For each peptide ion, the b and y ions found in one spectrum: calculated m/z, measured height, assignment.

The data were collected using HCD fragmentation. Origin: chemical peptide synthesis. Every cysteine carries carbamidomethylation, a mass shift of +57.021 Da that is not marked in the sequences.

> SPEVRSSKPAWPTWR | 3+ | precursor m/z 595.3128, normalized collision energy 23
175.119 14 y1
185.092 9 b2
280.153 9 y4(2+)
314.135 6 b3
361.198 2 y2
373.193 5 y5(2+)
413.203 4 b4
436.235 32 b8(2+)
457.238 99 y7(2+)
462.246 9 y3
484.762 11 b9(2+)
520.280 29 b10(2+)
521.285 11 y8(2+)
559.299 97 y4
569.304 15 b5
613.320 100 b11(2+)
712.370 5 b13(2+)
735.902 9 y12(2+)
743.368 6 b7
745.378 26 y5
800.423 10 y13(2+)
805.410 5 b14(2+)
816.415 13 y6
871.463 48 b8
913.468 25 y7
1041.563 4 y8

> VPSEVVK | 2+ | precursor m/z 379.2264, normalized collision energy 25
147.113 3 y1
197.128 3 b2
246.181 2 y2
281.166 1 y5(2+)
284.160 1 b3
329.692 100 y6(2+)
345.250 2 y3
413.203 7 b4
474.292 2 y4
512.271 5 b5
561.324 17 y5
611.340 1 b6
658.377 42 y6

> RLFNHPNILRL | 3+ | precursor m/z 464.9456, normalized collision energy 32
132.102 8 y1
270.192 3 b2
288.203 11 y2
334.685 17 b5(2+)
363.237 79 y6(2+)
401.287 27 y3
417.261 6 b3
431.767 3 y7(2+)
440.233 15 b7(2+)
496.775 5 b8(2+)
514.371 34 y4
531.304 100 b4
618.864 3 y10(2+)
628.414 74 y5
668.363 89 b5
725.467 94 y6

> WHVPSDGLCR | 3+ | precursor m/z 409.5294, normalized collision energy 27
168.078 2 y2(2+)
175.119 12 y1
224.620 5 y3(2+)
253.131 3 y4(2+)
260.637 1 b4(2+)
304.153 4 b5(2+)
324.146 30 b2
335.150 100 y2
390.177 1 b7(2+)
402.687 1 y7(2+)
423.214 51 b3
448.234 18 y3
505.255 43 y4
520.267 1 b4
607.299 6 b5
620.282 20 y5
707.314 5 y6
722.326 3 b6
779.347 10 b7

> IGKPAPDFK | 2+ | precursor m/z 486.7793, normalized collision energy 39
147.113 25 y1
171.113 3 b2
294.181 88 y2
299.208 3 b3
337.679 3 y6(2+)
396.261 2 b4
401.727 1 y7(2+)
409.208 11 y3
467.298 3 b5
506.261 100 y4
577.298 19 y5
674.351 66 y6
679.377 3 b7
802.446 3 y7
859.467 9 y8

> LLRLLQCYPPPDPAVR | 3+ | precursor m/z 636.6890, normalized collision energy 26
175.119 1 y1
227.175 4 b2
327.682 3 y6(2+)
369.255 4 b6(2+)
376.208 25 y7(2+)
424.735 87 y8(2+)
442.277 34 y4
449.271 16 b7(2+)
530.802 11 b8(2+)
579.329 2 b9(2+)
609.445 4 b5
627.855 5 b10(2+)
654.357 17 y6
737.503 12 b6
751.410 56 y7
848.462 100 y8
897.534 26 b7
1011.526 3 y9
1060.597 57 b8